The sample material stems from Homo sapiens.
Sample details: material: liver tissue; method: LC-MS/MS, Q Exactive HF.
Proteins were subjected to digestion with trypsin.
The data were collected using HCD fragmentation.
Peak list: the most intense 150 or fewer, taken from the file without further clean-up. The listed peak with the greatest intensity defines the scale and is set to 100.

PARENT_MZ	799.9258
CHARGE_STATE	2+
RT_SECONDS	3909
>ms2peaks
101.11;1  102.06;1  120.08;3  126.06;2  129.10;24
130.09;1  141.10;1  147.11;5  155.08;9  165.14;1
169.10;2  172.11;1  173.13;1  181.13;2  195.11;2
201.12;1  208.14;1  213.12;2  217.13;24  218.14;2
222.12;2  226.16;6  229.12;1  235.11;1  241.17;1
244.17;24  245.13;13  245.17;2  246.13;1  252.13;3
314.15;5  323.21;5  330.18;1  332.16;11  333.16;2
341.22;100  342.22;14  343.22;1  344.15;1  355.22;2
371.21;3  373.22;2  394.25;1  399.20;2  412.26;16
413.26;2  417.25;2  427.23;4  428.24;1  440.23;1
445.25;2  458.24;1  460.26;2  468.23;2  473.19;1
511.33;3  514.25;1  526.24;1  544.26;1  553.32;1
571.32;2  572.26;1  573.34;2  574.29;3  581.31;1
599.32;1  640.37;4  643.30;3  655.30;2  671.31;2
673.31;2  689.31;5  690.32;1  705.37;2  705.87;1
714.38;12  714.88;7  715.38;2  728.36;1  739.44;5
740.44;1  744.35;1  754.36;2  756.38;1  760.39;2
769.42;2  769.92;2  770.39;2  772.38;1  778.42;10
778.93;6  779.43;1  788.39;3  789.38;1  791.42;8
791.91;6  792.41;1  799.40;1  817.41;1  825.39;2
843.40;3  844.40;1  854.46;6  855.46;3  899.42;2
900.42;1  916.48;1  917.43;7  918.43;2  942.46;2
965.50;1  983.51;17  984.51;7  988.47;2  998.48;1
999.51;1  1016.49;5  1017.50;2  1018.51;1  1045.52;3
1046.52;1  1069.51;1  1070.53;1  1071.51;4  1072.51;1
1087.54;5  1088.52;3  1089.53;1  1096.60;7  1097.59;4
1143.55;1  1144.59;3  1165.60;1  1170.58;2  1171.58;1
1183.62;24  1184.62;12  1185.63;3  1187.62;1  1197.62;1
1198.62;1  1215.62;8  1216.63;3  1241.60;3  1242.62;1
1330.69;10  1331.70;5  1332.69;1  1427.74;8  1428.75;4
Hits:
#1 (carb)-KPFSIEDVEVAPPK: confident
PTMs: carbamylation on the N-terminus
Bonds covered: 13 of 13
Protein's organism: Homo sapiens
Order not fixed by the main ion series: none
Matched peaks: imm(K) (101.11), imm(E) (102.06), imm(F) (120.08), y1-H2O (129.10), y1-NH3 (130.09), int. AP-CO (141.10), y1 (147.11), int. AP (169.10), b1 (172.11), int. SI-CO (173.13), int. PP (195.11), int. SI (201.12), int. PF-CO (217.13), int. PF-CO isotope (218.14), y2-H2O (226.16), int. VE (229.12), int. FS (235.11), a2 (241.17), y2 (244.17), int. PF (245.13), y2 isotope (245.17), int. PF isotope (246.13), b2-NH3 (252.13), int. PFS-H2O (314.15), y3-H2O (323.21), int. PFS (332.16), int. PFS isotope (333.16), y3 (341.22), y3 isotope (342.22), y3 2nd isotope (343.22), int. EDV (344.15), b3-NH3 (399.20), y4 (412.26), y4 isotope (413.26), int. PFSI (445.25), int. EDVE (473.19), y5 (511.33), int. PFSIE (574.29), b5-NH3 (599.32), y6 (640.37), int. PFSIED (689.31), int. PFSIED isotope (690.32), y13-H2O 2+ (705.37), y13-H2O 2+ isotope (705.87), y13 2+ (714.38), y13 2+ isotope (714.88), y13 2+ 2nd isotope (715.38), b6-NH3 (728.36), y7 (739.44), y7 isotope (740.44), precursor-NH3 2+ (791.42), precursor-NH3 2+ isotope (791.91), precursor-NH3 2+ 2nd isotope (792.41), b7-NH3 (843.40), b7-NH3 isotope (844.40), y8 (854.46), y8 isotope (855.46), b8-NH3 (942.46), y9-H2O (965.50), y9 (983.51), y9 isotope (984.51), b9-NH3 (1071.51), b9-NH3 isotope (1072.51), b9 (1088.52), y10 (1096.60), b10-NH3 (1170.58), b10-NH3 isotope (1171.58), y11 (1183.62), y11 isotope (1184.62), y11 2nd isotope (1185.63), b11-NH3 (1241.60), b11-NH3 isotope (1242.62), y12 (1330.69), y12 isotope (1331.70), y13 (1427.74), y13 isotope (1428.75)